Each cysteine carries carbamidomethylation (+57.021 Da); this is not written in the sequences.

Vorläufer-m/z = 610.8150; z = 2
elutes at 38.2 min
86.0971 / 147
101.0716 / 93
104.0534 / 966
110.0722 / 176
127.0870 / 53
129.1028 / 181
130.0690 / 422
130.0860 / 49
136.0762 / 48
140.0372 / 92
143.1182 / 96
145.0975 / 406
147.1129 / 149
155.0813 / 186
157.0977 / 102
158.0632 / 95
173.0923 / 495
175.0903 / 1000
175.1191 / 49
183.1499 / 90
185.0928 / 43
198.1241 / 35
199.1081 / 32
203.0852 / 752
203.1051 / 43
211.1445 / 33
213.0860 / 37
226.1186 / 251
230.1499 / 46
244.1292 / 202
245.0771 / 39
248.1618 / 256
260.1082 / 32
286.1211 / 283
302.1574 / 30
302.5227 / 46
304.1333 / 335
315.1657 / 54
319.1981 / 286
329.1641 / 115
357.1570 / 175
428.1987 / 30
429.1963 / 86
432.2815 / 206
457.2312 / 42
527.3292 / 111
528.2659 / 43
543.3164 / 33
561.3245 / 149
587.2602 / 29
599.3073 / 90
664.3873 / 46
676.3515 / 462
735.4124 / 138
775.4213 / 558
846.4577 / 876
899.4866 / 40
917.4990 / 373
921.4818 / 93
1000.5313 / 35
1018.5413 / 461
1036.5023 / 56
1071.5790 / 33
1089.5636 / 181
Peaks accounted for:
147.1129: y1 +K
248.1618: y2 +T
319.1981: y3 +A
432.2815: y4 +L
561.3245: y5 +E
676.3515: y6 +D
775.4213: y7 +V
846.4577: y8 +A
917.4990: y9 +A
1018.5413: y10 +T
203.0852: b2 +MA
304.1333: b3 +T
129.1028: y1-H2O
130.0860: y1-NH3
230.1499: y2-H2O
543.3164: y5-H2O
899.4866: y9-H2O
1000.5313: y10-H2O
1071.5790: y11-H2O
286.1211: b3-H2O
357.1570: b4-H2O
428.1987: b5-H2O
175.0903: a2
145.0975: int(AT-CO)
155.0813: int(AT-H2O)
173.0923: int(AT)
226.1186: int(ATA-H2O)
244.1292: int(ATA)
245.0771: int(DE)
315.1657: int(ATAA)
429.1963: int(DELA)
457.2312: int(VDEL)
86.0971: Imm-L/I
104.0534: Imm-M
Call: MATAAVDELATK, 99%
Molecular formula: C51H89N13O19S
Monoisotopic mass: 1219.6118 Da
Error: +3.0 ppm
Intensity explained: 79%
Precursor neutral mass: 1219.615 Da
Residues the ladder does not order: M1-A2

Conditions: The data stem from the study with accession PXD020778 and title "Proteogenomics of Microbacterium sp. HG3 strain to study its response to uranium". The origin of the sample is Microbacterium sp. The sample: strain: HG3. The digest was prepared with trypsin. Instrument used: Q Exactive HF.